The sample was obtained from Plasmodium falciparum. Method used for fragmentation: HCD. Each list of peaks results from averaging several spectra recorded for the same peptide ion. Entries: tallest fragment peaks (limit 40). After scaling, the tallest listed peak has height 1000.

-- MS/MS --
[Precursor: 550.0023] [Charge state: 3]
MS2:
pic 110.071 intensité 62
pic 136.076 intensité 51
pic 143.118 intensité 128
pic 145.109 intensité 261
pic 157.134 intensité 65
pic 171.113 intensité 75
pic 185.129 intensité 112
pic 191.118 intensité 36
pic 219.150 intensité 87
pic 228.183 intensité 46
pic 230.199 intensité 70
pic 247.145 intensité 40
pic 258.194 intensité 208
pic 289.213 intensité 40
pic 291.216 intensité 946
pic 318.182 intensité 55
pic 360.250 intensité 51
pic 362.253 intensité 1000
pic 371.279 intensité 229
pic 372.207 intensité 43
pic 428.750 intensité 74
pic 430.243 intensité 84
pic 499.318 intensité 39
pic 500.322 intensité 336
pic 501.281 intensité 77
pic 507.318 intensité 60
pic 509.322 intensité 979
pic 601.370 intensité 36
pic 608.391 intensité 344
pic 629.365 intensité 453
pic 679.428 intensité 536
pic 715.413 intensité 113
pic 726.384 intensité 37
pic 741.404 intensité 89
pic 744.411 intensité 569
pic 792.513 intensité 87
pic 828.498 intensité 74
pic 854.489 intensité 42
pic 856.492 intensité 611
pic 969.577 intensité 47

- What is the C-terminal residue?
  Residue: lysine (K).

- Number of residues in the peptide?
  Residue count: 12.

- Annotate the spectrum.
  291.216	y1
362.253	y2
509.322	y3
608.391	y4
679.428	y5
792.513	y6
258.194	b1
371.279	b2
500.322	b3
629.365	b4
856.492	b6
969.577	b7
726.384	b5-NH3
230.199	a1
601.370	a4
828.498	a6
143.118	internal AV-CO
157.134	internal IA-CO
171.113	internal AV
185.129	internal IA
219.150	internal VF-CO
247.145	internal VF
318.182	internal AVF
145.109	intact tag

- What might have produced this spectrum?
  (+144.10)-IIEENIIAVFAK(+144.10) - 99%

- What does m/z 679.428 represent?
  At m/z 679.428: y5, corresponding to the last 5 residues (AVFAK), charge 1+.

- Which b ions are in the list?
  b1, b2, b3, b4, b6 and b7.